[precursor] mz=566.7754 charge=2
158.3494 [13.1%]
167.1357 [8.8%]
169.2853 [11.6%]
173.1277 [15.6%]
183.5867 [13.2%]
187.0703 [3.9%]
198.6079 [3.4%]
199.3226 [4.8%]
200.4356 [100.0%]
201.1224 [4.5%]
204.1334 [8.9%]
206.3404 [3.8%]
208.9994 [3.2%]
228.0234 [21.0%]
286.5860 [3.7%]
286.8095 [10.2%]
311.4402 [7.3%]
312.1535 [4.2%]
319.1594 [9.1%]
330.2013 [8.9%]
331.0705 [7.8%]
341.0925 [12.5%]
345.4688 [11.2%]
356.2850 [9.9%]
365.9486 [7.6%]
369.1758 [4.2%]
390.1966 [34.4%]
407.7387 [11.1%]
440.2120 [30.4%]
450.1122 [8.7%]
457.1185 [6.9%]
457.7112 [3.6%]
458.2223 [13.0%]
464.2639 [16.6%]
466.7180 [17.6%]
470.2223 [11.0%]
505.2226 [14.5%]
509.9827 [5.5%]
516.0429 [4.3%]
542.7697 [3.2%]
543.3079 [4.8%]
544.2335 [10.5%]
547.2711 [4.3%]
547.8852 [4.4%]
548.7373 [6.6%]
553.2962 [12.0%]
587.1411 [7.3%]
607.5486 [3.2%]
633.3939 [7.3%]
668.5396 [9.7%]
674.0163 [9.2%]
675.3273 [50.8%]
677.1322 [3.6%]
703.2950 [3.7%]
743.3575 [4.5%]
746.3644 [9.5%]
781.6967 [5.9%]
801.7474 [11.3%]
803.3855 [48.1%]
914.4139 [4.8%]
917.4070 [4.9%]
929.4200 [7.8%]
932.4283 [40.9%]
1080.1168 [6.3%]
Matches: {"SLQ(deam)GALGDAN(deam)GK": "secure"}
Calculated monoisotopic mass: 1131.5408 Da
Mass error: -4.0 ppm
Matched intensity: 46%
Bonds covered: 8 of 11
From protein: Apolipophorin-III (692632, A0A8R2R2W4)
Residues: 166-177
Residues whose order the peaks leave open: S1-L2, L6-G7, G11-K12
Annotated peaks: 204.1334 y2 +GK; 319.1594 y3 +N(deam); 390.1966 y4 +A; 505.2226 y5 +D; 675.3273 y7 +LG; 746.3644 y8 +A; 803.3855 y9 +G; 932.4283 y10 +Q(deam); 466.7180 y10 2+; 201.1224 b2 +SL; 458.2223 b5 +Q(deam)GA; 743.3575 b8 +LGD; 929.4200 b10 +AN(deam); 544.2335 y6-H2O; 914.4139 y10-H2O; 457.7112 y10-H2O 2+; 312.1535 b3-H2O; 369.1758 b4-H2O; 440.2120 b5-H2O; 553.2962 b6-H2O; 173.1277 a2; 187.0703 internal Q(deam)G

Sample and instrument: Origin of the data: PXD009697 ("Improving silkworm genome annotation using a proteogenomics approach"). The sample was prepared from Bombyx mori. Protease used: trypsin. Data acquired on LTQ Orbitrap.